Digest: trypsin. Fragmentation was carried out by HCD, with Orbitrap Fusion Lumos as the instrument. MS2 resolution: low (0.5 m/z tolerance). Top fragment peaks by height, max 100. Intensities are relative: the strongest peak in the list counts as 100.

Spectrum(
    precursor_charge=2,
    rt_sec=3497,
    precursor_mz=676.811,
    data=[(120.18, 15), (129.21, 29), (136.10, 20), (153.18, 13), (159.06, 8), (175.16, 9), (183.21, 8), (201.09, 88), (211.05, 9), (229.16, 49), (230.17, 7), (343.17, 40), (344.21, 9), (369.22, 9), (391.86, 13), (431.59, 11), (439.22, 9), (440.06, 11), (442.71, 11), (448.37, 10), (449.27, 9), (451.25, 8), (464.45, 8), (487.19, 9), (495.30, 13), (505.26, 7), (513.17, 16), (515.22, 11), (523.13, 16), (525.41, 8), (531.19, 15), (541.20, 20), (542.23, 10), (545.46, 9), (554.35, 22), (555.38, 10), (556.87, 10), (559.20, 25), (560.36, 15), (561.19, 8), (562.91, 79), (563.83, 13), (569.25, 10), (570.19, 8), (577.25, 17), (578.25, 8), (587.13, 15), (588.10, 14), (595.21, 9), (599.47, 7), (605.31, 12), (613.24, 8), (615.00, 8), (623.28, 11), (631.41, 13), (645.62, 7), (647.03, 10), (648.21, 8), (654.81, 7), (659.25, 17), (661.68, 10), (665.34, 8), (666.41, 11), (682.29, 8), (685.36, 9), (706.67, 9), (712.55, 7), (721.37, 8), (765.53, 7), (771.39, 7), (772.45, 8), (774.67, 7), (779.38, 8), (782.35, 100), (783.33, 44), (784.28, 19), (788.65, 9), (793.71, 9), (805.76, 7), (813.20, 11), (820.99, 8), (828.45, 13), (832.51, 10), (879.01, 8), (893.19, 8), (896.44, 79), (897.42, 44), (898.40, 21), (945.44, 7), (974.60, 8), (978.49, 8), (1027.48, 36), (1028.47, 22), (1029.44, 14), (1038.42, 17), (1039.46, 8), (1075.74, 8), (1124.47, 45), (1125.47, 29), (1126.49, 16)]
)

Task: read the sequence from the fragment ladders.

The neutral mass calculated from the precursor m/z 676.811 and charge 2+ is 1351.607 Da.

y series read C-terminus first; origin at water plus a proton (19.018):
y1 175.16: +156.14 = R
y3 451.25: +276.09 = possibly E + F, or E + M(+15.99), or L/I + Y (order not shown)
y4 554.35: +103.10 = C
y5 685.36: +131.01 = M
y6 782.35: +96.99 = P
y7 896.44: +114.09 = N
y8 1027.48: +131.04 = M
y9 1124.47: +96.99 = P
How far from the last y ion to MH+? 228.14 = possibly D + L/I, or E + V, or M + P, or N + N (order not shown)

The steps fix [228.14 Da]PMNPMC[276.09 Da]R, where a mass stands for residues that they leave open.

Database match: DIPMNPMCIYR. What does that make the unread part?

228.14 Da is DI, whose residues add up to 228.111.
276.09 Da is IY, whose residues add up to 276.147.
The peptide's calculated mass is 1351.609 Da.

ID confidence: high
Interpreted peaks: imm(Y) 136.10, y1+ 175.16, a2+ 201.09, b2-H2O+ 211.05, b2+ 229.16, y5++ 343.17, y6++ 391.86, b4-H2O+ 439.22, y3+ 451.25, y4+ 554.35, y4+ 13C 555.38, y9++ 562.91, y5+ 685.36, a7+ 771.39, y6+ 782.35, y6+ 13C 783.33, y7+ 896.44, y7+ 13C 897.42, y8+ 1027.48, y8+ 13C 1028.47, y9+ 1124.47, y9+ 13C 1125.47